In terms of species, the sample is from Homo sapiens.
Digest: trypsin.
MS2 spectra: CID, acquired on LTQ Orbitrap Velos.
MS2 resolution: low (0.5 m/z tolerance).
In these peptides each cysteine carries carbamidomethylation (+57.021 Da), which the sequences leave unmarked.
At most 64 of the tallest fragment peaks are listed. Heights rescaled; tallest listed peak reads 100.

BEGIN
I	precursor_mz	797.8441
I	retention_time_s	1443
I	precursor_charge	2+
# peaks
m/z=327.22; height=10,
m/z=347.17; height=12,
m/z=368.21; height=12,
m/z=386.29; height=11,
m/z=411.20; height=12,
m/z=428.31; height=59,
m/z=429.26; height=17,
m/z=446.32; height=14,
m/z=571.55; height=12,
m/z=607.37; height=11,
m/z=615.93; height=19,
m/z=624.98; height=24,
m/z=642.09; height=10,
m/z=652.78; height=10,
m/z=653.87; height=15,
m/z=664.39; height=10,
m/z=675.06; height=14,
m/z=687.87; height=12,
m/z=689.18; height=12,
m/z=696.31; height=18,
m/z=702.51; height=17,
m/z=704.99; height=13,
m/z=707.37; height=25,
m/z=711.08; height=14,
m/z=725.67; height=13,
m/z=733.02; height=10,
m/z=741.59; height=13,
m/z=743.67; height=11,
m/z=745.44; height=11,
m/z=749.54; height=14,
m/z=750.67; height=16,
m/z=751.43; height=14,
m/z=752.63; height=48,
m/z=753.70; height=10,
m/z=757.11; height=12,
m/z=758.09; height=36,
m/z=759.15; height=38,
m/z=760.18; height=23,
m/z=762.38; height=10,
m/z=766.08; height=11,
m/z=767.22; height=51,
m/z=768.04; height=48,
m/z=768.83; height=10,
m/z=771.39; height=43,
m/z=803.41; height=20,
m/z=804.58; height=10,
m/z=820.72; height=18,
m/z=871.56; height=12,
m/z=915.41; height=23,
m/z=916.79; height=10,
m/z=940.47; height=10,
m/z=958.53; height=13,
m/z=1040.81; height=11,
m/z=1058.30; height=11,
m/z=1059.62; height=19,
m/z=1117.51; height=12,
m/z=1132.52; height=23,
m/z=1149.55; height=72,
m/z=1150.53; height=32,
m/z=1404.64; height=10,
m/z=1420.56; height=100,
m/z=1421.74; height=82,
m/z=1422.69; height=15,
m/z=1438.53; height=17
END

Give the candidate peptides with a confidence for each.
- WCATTHNYDRDR 99%

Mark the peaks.
446.32 [y3]; 624.98 [y10^2+]; 704.99 [y11^2+]; 347.17 [b2]; 1149.55 [b9]; 1420.56 [b11]; 707.37 [y5-17]; 1150.53 [b9 iso1]; 1421.74 [b11 iso1]

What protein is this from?
Hepatocyte growth factor activator serine protease (HGFAC, Q04756), residues 132 to 143.

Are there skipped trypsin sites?
1 missed, following R10.

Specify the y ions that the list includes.
y3, y10 and y11.

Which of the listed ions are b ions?
b2, b9 and b11.